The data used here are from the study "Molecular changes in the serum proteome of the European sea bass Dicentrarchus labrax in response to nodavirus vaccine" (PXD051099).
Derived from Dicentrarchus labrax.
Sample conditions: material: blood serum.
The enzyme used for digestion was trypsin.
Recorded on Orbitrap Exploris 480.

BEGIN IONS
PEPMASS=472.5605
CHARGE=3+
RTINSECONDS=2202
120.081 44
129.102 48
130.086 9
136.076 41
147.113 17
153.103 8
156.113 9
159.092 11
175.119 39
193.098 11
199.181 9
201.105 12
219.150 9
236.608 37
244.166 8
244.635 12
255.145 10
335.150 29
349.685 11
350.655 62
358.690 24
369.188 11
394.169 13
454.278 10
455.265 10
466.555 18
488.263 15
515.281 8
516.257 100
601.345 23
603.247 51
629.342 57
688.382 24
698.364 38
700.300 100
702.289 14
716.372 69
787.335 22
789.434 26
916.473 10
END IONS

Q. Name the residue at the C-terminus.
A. R, that is, arginine.

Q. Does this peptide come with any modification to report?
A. Yes - cyclisation to pyroglutamate on the N-terminus and carbamidomethylation on C10.

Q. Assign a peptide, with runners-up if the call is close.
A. [-17.0265]-QRTFLSPMHC[+57.0215]R [99%]

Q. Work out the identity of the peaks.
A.
700.300  y5
516.257  b4
716.372  b6
350.655  y5++
629.342  b5
603.247  y4
120.081  F immonium
175.119  y1
698.364  b6-H2O
236.608  y3++
335.150  y2
688.382  a6
358.690  b6++
601.345  a5
787.335  y6
466.555  parent-H2O+++
488.263  a4
394.169  y6++
349.685  b6-H2O++
369.188  b3

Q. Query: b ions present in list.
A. b3, b4, b5 and b6.